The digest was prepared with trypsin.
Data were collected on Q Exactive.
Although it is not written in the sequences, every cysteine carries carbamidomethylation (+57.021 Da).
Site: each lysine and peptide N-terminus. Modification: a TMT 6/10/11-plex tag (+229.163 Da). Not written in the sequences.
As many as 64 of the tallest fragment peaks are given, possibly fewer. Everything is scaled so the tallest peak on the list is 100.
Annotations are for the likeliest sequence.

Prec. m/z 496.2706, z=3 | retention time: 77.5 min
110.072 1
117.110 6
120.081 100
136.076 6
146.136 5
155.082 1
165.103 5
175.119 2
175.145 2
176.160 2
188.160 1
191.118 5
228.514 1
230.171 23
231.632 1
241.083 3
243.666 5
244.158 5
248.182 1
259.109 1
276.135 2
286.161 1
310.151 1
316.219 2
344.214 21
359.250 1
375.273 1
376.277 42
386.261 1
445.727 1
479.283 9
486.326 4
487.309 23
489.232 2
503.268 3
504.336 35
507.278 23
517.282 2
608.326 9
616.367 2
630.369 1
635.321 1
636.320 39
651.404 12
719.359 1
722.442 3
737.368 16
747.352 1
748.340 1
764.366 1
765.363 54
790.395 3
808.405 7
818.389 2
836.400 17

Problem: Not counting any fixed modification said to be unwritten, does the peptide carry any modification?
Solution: No reportable modification.

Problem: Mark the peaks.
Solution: y1 = 376.277, y2 = 504.336, y3 = 651.404, y4 = 722.442, b1 = 344.214, b2 = 507.278, b3 = 636.320, b4 = 765.363, b5 = 836.400, y1-NH3 = 359.250, y2-H2O = 486.326, y2-NH3 = 487.309, y2-NH3++ = 244.158, b4-H2O = 747.352, b4-NH3 = 748.340, b5-H2O = 818.389, a1 = 316.219, a2 = 479.283, a3 = 608.326, a4 = 737.368, a5 = 808.405, int(FQ) = 276.135, imm(F) = 120.081, imm(Y) = 136.076, cleaved tag = 230.171

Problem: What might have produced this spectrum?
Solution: {"NYEEAFQK": "high"}

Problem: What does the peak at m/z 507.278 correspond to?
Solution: The peak at m/z 507.278 is the ion b2, which here means the first 2 residues (NY), charge 1+.

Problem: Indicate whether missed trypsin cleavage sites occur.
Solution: None were missed.